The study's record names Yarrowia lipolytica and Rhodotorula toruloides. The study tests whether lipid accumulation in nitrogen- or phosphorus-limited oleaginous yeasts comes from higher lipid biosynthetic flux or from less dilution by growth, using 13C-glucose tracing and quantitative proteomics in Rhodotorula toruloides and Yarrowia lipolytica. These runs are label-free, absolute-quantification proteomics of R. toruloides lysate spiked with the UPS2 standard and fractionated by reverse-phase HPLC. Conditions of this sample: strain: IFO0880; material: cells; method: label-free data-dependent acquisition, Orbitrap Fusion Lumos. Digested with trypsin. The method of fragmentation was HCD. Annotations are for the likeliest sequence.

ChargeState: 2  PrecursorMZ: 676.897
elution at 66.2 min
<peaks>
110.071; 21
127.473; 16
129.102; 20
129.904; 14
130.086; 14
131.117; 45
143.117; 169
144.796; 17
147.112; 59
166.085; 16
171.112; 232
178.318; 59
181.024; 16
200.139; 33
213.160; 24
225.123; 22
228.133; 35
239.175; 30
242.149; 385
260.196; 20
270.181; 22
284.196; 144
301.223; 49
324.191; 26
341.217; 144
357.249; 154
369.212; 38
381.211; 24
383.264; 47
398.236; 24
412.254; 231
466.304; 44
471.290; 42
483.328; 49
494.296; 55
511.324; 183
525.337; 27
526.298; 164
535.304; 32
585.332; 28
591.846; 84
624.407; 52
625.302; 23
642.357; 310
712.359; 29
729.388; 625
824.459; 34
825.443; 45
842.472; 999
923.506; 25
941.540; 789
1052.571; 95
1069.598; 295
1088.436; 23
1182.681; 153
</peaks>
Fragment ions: {"y1-H2O": 129.102, "y1-NH3": 130.086, "a2": 143.117, "y1": 147.112, "b2": 171.112, "int. QV-CO": 200.139, "int. VL": 213.160, "int. QV": 228.133, "int. LQ": 242.149, "y2": 260.196, "b3": 284.196, "int. VLQ": 341.217, "y3": 357.249, "b4": 412.254, "y4": 471.290, "a5": 483.328, "b5-NH3": 494.296, "b5": 511.324, "y10-H2O++": 526.298, "y10++": 535.304, "y5": 585.332, "y11++": 591.846, "b6": 624.407, "y6": 642.357, "y7-NH3": 712.359, "y7": 729.388, "y8-H2O": 824.459, "y8-NH3": 825.443, "y8": 842.472, "y9": 941.540, "y10-NH3": 1052.571, "y10": 1069.598, "y11": 1182.681}
Candidates:
1) AVLQVLSGNNPLK 99%
Intensity explained: 90%; Backbone bonds with an ion: 11 of 12; Precursor neutral mass: 1351.779 Da